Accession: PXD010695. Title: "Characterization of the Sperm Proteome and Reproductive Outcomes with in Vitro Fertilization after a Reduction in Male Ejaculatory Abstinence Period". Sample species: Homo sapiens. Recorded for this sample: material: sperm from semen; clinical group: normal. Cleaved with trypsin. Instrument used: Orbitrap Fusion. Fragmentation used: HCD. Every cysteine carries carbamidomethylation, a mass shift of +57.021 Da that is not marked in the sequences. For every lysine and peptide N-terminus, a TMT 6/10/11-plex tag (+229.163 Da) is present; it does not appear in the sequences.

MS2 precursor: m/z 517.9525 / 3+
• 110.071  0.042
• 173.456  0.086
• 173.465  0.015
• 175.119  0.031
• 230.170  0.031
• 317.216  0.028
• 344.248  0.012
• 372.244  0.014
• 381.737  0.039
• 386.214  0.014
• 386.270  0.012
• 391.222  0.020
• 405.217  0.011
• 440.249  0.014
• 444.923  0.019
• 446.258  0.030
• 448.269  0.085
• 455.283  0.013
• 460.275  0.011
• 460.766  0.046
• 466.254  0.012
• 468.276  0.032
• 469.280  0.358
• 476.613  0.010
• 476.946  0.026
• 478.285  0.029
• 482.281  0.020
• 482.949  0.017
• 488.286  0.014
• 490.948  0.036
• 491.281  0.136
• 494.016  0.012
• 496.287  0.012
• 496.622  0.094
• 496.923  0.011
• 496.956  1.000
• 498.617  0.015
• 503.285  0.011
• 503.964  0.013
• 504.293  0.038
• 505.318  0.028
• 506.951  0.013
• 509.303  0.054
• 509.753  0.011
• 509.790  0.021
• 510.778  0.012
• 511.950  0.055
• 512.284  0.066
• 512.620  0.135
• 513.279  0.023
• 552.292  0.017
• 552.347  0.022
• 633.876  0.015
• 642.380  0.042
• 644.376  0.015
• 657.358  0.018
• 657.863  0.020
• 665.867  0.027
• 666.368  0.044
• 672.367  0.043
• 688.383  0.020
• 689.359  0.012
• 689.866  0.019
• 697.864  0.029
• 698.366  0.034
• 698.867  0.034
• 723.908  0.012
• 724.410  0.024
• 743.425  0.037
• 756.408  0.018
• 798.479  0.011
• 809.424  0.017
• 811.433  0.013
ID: AAHYHTHKE
Conf.: 90%
Competing matches: none
Modifications: only the fixed ones | Calculated monoisotopic mass: 1550.8360 Da | Backbone bonds with an ion: 6 of 8 | Organism: Homo sapiens | Measured neutral mass: 1550.836 Da
Identified fragments: {"imm H": 110.071, "intact tag": 230.170, "a2": 344.248, "b2": 372.244, "b5++": 405.217, "y2-NH3": 488.286, "y2": 505.318, "b3": 509.303, "prec-H2O+++": 511.950, "prec-H2O+++ M+1": 512.284, "y3": 642.380, "a4": 644.376, "b4": 672.367, "y4": 743.425, "b5": 809.424}